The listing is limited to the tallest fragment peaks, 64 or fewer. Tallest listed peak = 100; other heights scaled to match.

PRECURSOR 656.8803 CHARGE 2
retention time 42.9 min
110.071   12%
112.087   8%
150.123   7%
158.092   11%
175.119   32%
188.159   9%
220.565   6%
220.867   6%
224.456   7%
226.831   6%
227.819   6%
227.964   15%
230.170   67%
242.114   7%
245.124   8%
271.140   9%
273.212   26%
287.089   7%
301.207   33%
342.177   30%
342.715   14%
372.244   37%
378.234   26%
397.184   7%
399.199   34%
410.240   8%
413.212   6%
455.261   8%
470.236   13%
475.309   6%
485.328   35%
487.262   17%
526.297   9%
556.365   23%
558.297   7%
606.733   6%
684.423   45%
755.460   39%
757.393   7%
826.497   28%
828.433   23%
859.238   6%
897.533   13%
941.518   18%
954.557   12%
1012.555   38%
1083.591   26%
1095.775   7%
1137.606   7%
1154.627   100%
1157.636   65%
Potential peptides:
1. [+229.1629]-AALAQAAAGPSR	0.99
Modifications: a TMT 6/10/11-plex tag on the N-terminus; Elemental formula: C53[13C]4H98N17[15N]O17; Matched intensity: 62%; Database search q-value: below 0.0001; Protein match: BRWD3 (BRWD3, Q9VC96); Residues: 1855-1866; Taxon: Drosophila melanogaster; Stretches of unproven order: P10-S11
Annotation: 175.119 -> y1, 487.262 -> y5, 558.297 -> y6, 757.393 -> y8, 828.433 -> y9, 941.518 -> y10, 1012.555 -> y11, 301.207 -> b1, 372.244 -> b2, 485.328 -> b3, 556.365 -> b4, 684.423 -> b5, 755.460 -> b6, 826.497 -> b7, 897.533 -> b8, 954.557 -> b9, 158.092 -> y1-17, 245.124 -> y2-17, 342.177 -> y3-17, 399.199 -> y4-17, 470.236 -> y5-17, 271.140 -> y6-17^2, 273.212 -> a1, 242.114 -> internal-GPS, 112.087 -> imm. R-17, 230.170 -> intact tag

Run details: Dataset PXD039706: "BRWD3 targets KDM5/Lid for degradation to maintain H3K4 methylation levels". The sample was obtained from Drosophila melanogaster. Cleaved with trypsin. Fragment spectra were generated by HCD and measured on Orbitrap Fusion.